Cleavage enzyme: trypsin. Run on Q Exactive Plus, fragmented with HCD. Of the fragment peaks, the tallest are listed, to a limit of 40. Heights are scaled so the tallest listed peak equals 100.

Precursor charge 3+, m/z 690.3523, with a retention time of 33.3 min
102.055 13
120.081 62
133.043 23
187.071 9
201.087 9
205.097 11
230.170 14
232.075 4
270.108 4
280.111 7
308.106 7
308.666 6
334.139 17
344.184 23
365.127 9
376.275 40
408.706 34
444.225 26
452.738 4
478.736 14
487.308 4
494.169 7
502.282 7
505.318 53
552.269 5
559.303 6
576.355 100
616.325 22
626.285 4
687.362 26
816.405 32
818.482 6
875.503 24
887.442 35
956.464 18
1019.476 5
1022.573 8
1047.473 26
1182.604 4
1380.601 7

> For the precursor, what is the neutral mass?
2068.035 Da; that is (m/z − 1.00728) times 3.

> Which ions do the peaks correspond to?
{"576.355": "y3", "120.081": "F immonium", "505.318": "y2", "376.275": "y1", "887.442": "b9", "816.405": "b8", "687.362": "b7", "1047.473": "b10", "875.503": "y6", "133.043": "C(cam) immonium", "616.325": "b6", "334.139": "int. FGE", "230.170": "cleaved tag", "102.055": "E immonium", "205.097": "int. FG", "365.127": "int. C[+57.0215]FG", "201.087": "int. AE", "187.071": "int. GE", "1022.573": "y7", "280.111": "int. C[+57.0215]F-CO", "1380.601": "b13", "502.282": "b4", "494.169": "int. C[+57.0215]FGE", "308.106": "int. C[+57.0215]F", "559.303": "b5", "818.482": "y5", "1019.476": "a10", "487.308": "y2-H2O", "232.075": "int. AC[+57.0215]", "1182.604": "y8"}

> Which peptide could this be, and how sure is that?
[+229.1629]-SGGAGGAEAC[+57.0215]FGEIAEK[+229.1629] (confidence 99%)

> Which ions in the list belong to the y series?
y1, y2, y3, y5, y6, y7 and y8.